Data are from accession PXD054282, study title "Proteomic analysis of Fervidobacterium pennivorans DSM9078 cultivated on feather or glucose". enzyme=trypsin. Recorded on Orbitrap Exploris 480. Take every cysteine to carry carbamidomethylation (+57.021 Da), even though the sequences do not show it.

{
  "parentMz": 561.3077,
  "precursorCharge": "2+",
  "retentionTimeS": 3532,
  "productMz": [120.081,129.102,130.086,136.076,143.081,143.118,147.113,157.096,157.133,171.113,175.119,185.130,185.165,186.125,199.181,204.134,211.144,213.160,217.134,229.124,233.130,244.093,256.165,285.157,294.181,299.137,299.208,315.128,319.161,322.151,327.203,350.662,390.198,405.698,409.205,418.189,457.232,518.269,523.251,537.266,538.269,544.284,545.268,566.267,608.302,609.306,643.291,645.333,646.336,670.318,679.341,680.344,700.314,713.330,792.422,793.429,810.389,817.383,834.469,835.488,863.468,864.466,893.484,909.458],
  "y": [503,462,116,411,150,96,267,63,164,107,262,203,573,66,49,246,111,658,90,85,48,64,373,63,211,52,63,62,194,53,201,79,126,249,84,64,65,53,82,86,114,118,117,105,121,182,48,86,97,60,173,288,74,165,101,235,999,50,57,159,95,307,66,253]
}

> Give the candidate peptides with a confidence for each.
VIVPFNNYR [99%]

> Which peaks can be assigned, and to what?
ion	m/z
immonium F	120.081
immonium Y	136.076
y1	175.119
a2	185.165
b2	213.160
y6^2+	405.698
y4	566.267
y5	713.330
y6	810.389
y7	909.458
Likely also present: AAIALAAGADFK, 2+, precursor 559.81. Ions: b2 143.081, y1 147.113, b3 256.165, y2 294.181, b4 327.203, y3 409.205, y5 537.266, y6 608.302, y7 679.341, y8 792.422